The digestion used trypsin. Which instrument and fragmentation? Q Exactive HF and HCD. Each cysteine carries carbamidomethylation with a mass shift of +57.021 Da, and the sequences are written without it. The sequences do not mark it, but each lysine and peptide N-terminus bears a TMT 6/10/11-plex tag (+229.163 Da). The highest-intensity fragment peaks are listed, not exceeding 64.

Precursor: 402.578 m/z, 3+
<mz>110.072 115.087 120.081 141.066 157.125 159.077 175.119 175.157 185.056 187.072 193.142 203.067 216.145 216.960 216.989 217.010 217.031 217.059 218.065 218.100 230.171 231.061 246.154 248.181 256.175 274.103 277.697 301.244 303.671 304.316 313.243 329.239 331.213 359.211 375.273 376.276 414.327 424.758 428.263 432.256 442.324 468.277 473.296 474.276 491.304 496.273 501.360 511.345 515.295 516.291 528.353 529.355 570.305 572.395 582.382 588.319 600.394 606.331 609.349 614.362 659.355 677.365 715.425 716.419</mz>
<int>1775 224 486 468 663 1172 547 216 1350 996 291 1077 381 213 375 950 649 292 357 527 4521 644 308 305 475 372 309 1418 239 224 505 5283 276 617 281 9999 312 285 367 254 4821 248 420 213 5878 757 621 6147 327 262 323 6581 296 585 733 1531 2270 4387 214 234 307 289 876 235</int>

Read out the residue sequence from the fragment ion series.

The precursor sits at m/z 402.578 with charge 3+, so the neutral mass is 1204.712 Da.

Start at 19.018 (water plus a proton) and follow the y series from the C-terminus:
y1 376.276: +357.258 = K(+229.16)
y2 491.304: +115.028 = D
y3 606.331: +115.027 = D
y4 677.365: +71.034 = A
What is left from the last y ion to MH+: 528.35 = an unassigned stretch

b-ion ladder, read starting at the N-terminus, from a single proton (1.007):
b1 329.239: +328.232 = V with the terminal +229.16
b2 442.324: +113.085 = L/I
b3 529.355: +87.031 = S
b4 600.394: +71.039 = A
b5 715.425: +115.031 = D
From the last b ion up to MH+ less water: 472.28 = a mass that would fit D + K(+229.16)

The matched sequence, VLSADDK, has a theoretical mass of 1204.707 Da. The masses do not tell L from I, so that choice is not read from the ladders.

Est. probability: 99%
Interpreted peaks: y1 376.276, y2 491.304, y2++ 246.154, y3 606.331, y3++ 303.671, y4 677.365, b1 329.239, b2 442.324, b3 529.355, b4 600.394, b5 715.425, y2-H2O 473.296, y2-NH3 474.276, y3-H2O 588.319, y4-H2O 659.355, b3-H2O 511.345, b4-H2O 582.382, a1 301.244, a2 414.327, a3 501.360, a4 572.395, int. SA-H2O 141.066, int. SA 159.077, int. AD 187.072, int. DD-CO 203.067, int. DD 231.061, int. SAD 274.103, tag ion 230.171